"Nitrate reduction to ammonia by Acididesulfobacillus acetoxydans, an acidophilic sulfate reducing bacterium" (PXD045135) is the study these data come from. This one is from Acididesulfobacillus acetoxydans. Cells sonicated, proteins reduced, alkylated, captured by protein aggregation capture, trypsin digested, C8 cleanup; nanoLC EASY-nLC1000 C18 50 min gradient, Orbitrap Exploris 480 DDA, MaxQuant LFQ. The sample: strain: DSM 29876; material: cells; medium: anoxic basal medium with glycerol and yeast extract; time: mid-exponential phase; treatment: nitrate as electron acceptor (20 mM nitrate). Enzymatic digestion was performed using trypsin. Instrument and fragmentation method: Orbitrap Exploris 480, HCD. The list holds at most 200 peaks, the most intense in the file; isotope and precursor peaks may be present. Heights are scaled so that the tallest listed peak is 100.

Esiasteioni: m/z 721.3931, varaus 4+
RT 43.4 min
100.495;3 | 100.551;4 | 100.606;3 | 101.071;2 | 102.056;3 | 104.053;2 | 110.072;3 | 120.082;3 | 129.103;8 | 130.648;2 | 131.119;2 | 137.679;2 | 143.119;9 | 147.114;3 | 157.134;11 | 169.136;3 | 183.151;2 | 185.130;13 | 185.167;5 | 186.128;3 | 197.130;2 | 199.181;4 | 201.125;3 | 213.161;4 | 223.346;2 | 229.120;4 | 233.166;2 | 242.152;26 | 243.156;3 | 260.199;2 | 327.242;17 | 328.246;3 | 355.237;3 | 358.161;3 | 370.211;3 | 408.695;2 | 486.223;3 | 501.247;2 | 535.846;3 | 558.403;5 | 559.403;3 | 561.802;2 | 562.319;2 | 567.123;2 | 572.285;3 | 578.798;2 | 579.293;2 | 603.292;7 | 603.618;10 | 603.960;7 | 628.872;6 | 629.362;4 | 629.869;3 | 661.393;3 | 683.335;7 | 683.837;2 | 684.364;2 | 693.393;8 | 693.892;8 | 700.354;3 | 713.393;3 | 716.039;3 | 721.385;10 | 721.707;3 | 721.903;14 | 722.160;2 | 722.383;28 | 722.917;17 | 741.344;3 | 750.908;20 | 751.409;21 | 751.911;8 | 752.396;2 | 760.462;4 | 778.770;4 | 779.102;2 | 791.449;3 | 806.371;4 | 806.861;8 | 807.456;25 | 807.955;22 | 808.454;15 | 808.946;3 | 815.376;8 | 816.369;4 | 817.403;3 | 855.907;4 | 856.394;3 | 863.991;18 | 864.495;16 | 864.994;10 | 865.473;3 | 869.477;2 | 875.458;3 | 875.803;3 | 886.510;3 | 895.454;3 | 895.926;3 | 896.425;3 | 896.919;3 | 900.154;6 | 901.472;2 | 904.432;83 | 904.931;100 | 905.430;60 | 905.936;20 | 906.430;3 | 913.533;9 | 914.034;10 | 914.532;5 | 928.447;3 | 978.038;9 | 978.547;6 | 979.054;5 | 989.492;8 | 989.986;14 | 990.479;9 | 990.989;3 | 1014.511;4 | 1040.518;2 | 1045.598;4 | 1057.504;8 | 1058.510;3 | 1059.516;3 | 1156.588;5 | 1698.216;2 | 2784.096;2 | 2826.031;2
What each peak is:
101.07	immonium Q
102.06	immonium E
104.05	immonium M
129.10	y1-H2O
147.11	y1
242.15	b2
243.16	b2 iso1
260.20	y2
358.16	internal DLE
370.21	b3
486.22	internal QDLE
501.25	b4
535.85	y10^2
558.40	y5
559.40	y5 iso1
572.29	b5
628.87	y12^2
683.34	b6-NH3
693.39	y13^2
693.89	y13^2 iso1
700.35	b6
750.91	y14^2
751.41	y14^2 iso1
751.91	y14^2 iso2
807.46	y15^2
807.96	y15^2 iso1
808.45	y15^2 iso2
815.38	b7
863.99	y16^2
864.50	y16^2 iso1
864.99	y16^2 iso2
913.53	y17^2
914.03	y17^2 iso1
914.53	y17^2 iso2
928.45	b8
978.04	y18^2
978.55	y18^2 iso1
979.05	y18^2 iso2
1040.52	b19-NH3^2
1057.50	b9
1058.51	b9 iso1
1059.52	b9 iso2
1156.59	b10
Peptide matches:
- LQQMAQDLEVLLDEGEAGRIDLGKLK	0.99
Modified residues: none
Molecular formula: C124H212N34O42S
Intensity explained: 35%
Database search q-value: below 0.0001
Protein's organism: Acididesulfobacillus acetoxydans
Order taken from the database: L1-Q2, G15-E16, A17-D21, L22-K24